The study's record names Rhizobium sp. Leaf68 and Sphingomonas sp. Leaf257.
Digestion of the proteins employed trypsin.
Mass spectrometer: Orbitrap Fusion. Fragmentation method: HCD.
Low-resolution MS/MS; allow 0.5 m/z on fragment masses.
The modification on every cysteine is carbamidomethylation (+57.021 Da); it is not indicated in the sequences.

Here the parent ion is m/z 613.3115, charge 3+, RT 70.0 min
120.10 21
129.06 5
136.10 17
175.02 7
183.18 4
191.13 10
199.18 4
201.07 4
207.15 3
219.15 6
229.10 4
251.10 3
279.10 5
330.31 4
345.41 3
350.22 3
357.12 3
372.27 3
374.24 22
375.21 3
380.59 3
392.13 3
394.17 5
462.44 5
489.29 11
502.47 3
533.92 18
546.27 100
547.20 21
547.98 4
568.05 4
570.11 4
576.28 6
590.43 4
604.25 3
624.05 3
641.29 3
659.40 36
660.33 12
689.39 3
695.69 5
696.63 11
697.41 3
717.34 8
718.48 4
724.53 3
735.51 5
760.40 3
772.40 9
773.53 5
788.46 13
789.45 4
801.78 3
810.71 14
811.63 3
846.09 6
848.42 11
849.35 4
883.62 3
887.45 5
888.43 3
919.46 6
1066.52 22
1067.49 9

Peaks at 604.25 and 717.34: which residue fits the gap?
The match is leucine or isoleucine (L/I): gap 113.09, residue mass 113.08.

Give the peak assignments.
120.10: imm(F); 136.10: imm(Y); 191.13: a2; 201.07: b2-H2O; 219.15: b2; 229.10: y2-NH3; 374.24: y3; 375.21: y3 M+1; 489.29: y4; 533.92: b10²⁺; 546.27: y5; 576.28: a6; 590.43: b11²⁺; 604.25: b6; 659.40: y6; 660.33: y6 M+1; 689.39: a7; 717.34: b7; 718.48: b7 M+1; 772.40: y7; 773.53: y7 M+1; 788.46: b8; 789.45: b8 M+1; 810.71: y15²⁺; 846.09: y16²⁺; 887.45: y8; 888.43: y8 M+1; 1066.52: b10; 1067.49: b10 M+1

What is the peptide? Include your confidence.
FAGDRGLAYDLIGDQAR - confident

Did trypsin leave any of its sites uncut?
1, C-terminal to R5.